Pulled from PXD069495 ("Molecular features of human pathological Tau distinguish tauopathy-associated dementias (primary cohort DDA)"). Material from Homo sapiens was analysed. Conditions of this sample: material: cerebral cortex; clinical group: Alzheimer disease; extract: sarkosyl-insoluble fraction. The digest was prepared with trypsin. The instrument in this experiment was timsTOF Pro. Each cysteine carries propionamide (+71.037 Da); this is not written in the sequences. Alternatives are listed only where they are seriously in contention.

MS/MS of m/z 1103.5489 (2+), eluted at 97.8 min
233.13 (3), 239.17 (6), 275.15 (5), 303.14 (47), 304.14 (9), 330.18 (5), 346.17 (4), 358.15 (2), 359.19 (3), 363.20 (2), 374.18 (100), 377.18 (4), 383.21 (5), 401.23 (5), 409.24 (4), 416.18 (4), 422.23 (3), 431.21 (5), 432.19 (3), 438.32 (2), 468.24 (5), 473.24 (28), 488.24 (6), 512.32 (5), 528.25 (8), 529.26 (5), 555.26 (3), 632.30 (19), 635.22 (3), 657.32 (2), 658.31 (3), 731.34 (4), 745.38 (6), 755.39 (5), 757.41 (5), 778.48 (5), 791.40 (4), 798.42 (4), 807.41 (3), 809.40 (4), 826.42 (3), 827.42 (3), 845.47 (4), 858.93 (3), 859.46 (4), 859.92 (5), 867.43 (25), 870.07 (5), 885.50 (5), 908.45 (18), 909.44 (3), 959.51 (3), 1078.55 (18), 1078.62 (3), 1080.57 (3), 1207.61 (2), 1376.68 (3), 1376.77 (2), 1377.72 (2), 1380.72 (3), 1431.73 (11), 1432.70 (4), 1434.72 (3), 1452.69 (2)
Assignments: a(2) at 275.15, b(2) at 303.14, int. PEM at 358.15, b(3) at 374.18, y(3)-H2O at 383.21, b(4) at 473.24, y(4) at 488.24, int. PEMGL at 528.25, y(6) at 632.30, y(7) at 745.38, y(16)-NH3^2 at 858.93, y(16)^2 at 867.43, y(8) at 908.45, y(10) at 1078.55
Best hit: (+42.01)-M(+15.99)LAVPEMGLQGLYIGSSPER, probability 90%
Modifications: acetylation on the N-terminus and oxidation on M1; Calculated mass: 2205.0810 Da; Precursor error: +1.0 ppm; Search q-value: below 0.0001; Measured neutral mass: 2205.083 Da